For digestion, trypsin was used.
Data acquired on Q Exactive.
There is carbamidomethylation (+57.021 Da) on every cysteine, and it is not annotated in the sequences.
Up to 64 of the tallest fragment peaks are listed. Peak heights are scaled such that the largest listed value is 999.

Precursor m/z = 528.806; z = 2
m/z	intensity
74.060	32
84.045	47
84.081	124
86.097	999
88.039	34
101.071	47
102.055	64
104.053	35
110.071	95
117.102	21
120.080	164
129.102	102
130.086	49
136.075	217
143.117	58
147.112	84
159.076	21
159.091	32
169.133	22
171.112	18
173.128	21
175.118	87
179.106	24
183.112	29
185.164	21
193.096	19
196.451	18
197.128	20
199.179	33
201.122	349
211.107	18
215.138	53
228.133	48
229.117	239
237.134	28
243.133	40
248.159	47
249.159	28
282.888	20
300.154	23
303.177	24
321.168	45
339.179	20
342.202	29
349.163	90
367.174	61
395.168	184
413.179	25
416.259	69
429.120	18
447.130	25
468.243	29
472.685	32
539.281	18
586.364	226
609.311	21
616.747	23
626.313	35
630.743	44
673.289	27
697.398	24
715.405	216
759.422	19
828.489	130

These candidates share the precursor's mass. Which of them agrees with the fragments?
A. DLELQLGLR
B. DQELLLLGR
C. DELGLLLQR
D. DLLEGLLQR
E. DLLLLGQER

Option D. How many b and y ions does each candidate match? 4 for A, 1 for B, 3 for C, 8 for D and 5 for E.

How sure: near certain
Annotation:
immonium E-H2O	84.045
immonium L/I	86.097
a(1)	88.039
immonium Q	101.071
immonium E	102.055
GL-CO internal	143.117
GL internal	171.112
y(1)	175.118
a(2)	201.122
b(2)-H2O	211.107
LE-CO internal	215.138
b(2)	229.117
LE internal	243.133
LEG internal	300.154
y(2)	303.177
b(3)	342.202
y(3)	416.259
y(5)	586.364
y(6)-H2O	697.398
y(6)	715.405
y(7)	828.489